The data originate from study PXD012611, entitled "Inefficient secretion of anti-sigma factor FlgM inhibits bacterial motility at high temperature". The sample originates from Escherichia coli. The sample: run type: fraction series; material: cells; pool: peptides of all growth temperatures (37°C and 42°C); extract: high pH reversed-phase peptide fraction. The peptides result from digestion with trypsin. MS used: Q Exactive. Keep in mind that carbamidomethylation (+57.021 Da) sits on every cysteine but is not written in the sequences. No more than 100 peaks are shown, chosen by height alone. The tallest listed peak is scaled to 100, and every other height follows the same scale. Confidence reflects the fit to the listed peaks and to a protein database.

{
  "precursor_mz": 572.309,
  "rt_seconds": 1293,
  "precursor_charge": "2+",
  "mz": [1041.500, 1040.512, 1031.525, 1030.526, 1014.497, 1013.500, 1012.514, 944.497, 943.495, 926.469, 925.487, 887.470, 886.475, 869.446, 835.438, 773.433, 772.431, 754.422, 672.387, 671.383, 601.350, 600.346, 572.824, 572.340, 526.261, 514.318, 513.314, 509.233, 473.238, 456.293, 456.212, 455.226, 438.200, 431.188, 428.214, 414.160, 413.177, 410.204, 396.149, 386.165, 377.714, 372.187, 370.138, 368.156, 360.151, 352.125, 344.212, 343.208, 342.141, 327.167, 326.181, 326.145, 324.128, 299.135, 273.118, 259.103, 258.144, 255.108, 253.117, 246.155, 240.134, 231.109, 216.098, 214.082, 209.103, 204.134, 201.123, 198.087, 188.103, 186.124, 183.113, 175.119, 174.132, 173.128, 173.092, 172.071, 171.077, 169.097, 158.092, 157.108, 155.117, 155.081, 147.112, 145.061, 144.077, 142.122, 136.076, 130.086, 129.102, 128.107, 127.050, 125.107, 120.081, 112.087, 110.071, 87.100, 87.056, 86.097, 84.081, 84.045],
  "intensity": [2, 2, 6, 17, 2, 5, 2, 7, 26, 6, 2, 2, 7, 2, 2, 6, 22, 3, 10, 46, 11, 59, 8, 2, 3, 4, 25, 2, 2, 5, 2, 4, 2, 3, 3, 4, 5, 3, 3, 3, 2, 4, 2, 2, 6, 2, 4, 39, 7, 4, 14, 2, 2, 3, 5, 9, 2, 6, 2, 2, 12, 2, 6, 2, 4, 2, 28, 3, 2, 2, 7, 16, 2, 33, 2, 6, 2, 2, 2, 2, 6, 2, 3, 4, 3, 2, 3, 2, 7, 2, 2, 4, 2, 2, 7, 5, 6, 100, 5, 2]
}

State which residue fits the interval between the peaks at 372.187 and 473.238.
Delta = 101.051; match: threonine (T) (residue mass 101.048).

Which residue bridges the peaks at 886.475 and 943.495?
A difference of 57.020 is observed; it matches glycine (G), residue mass 57.021.

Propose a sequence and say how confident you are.
LSGNTASGLPAR, very strong

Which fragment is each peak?
Imm-L/I (86.097), Imm-N (87.056), Imm-L/I M+1 (87.100), Imm-R-NH3 (112.087), SG-H2O internal (127.050), GN-CO internal (144.077), SG internal (145.061), TA-H2O internal (155.081), y1-H2O (157.108), y1-NH3 (158.092), PA internal (169.097), GN internal (172.071), TA internal (173.092), a2 (173.128), a2 M+1 (174.132), y1 (175.119), b2-H2O (183.113), NT-CO internal (188.103), NT-H2O internal (198.087), b2 (201.123), NT internal (216.098), b3-H2O (240.134), y2 (246.155), GNT-H2O internal (255.108), b3 (258.144), SGN internal (259.103), GNT internal (273.118), y3-NH3 (326.181), y3 (343.208), y3 M+1 (344.212), SGNT internal (360.151), b4 (372.187), y8-H2O(2+) (377.714), b5-H2O (455.226), b5-NH3 (456.212), y4 (456.293), b5 (473.238), y5 (513.314), y5 M+1 (514.318), b6-H2O (526.261), y6 (600.346), y6 M+1 (601.350), y7 (671.383), y7 M+1 (672.387), y8-H2O (754.422), y8 (772.431), y8 M+1 (773.433), y9-NH3 (869.446), y9 (886.475), y10-H2O (925.487), y10-NH3 (926.469), y10 (943.495), y10 M+1 (944.497), y11-H2O (1012.514), y11-NH3 (1013.500), y11-NH3 M+1 (1014.497), y11 (1030.526), y11 M+1 (1031.525)

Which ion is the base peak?
The peak at m/z 86.097 belongs to Imm-L/I, i.e. the immonium ion of leucine or isoleucine.

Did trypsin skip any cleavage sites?
It has none.